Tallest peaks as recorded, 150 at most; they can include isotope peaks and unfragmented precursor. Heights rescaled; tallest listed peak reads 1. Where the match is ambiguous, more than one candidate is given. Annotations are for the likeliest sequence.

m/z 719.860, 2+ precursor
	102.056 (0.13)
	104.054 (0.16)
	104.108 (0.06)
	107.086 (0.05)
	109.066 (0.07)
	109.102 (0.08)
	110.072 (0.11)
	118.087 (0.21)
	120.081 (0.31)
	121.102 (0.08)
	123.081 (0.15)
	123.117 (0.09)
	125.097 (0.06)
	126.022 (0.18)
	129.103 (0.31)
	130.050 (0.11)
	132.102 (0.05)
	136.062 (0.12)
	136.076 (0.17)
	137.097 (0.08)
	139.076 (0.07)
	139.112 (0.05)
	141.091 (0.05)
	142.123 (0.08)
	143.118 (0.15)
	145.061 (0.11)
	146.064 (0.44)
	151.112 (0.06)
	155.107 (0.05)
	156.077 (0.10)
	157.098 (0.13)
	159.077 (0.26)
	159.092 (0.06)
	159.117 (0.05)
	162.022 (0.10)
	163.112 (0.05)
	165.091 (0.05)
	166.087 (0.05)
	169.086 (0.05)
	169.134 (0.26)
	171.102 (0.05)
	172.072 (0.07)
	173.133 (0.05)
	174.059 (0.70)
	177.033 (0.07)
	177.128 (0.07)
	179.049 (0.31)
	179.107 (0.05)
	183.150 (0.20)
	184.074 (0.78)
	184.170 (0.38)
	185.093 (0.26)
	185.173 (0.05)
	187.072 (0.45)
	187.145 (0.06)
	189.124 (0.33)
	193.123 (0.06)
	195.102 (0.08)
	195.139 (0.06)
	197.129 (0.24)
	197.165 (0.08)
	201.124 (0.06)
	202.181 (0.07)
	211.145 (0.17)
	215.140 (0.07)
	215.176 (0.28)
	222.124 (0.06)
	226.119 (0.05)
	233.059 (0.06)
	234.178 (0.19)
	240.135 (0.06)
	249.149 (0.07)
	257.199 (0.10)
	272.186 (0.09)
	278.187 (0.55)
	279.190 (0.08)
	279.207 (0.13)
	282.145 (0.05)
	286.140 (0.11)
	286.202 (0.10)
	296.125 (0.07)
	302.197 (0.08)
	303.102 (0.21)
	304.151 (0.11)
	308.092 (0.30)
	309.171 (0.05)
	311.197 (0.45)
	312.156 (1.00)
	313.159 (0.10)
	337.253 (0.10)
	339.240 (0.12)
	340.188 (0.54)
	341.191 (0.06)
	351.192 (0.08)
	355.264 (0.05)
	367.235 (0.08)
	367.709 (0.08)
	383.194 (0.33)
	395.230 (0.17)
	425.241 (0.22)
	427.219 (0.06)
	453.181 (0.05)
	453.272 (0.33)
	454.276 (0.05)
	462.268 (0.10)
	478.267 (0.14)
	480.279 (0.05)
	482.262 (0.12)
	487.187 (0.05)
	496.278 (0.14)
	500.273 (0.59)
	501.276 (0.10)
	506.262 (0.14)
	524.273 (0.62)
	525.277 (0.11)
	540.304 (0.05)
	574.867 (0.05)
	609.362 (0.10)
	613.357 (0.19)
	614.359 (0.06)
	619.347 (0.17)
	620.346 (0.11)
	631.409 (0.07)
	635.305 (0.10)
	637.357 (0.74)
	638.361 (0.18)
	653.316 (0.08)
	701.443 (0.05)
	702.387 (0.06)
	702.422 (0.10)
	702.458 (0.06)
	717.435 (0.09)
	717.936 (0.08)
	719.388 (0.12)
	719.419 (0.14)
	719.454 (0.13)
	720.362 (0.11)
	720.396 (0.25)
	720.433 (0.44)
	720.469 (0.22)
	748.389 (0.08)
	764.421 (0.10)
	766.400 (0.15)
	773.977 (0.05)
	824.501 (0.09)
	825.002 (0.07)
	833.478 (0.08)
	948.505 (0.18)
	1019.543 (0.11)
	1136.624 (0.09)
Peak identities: 118.087 (y_1), 189.124 (y_2), 304.151 (y_3), 500.273 (y_5), 613.357 (y_6), 1136.624 (y_11), 174.059 (b_1), 303.102 (b_2), 487.187 (b_4), 286.140 (y_3-H2O), 482.262 (y_5-H2O), 146.064 (a_1), 102.056 (imm E), 104.054 (imm M), 501.276 (y_5 M+1), 614.359 (y_6 M+1)
Suggested sequence: (+42.01)-MEPSPLELPVDAV
Estimated confidence: 99%
Modified residues: acetylation on the N-terminus
Calculated mass: 1437.7061 Da
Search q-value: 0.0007
Species: Mus musculus
Neutral mass: 1437.705 Da

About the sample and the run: The sample under study is from Mus musculus. Peptidome map of seven metabolically active mouse tissues (liver, muscle, ileum, brain, pancreas, epididymal and subcutaneous fat) from four diabetes-research mouse groups: leptin receptor-deficient db/db versus db/+ on C57BL/KS, and C57BL/6J on low-fat versus high-fat diet, with 12 animals per group. The data were used to train a machine learning model that ranks candidate bioactive peptides, some of which were then tested for function. Data were acquired on peptides that had not been treated with a protease. MS2 fragmentation method: HCD.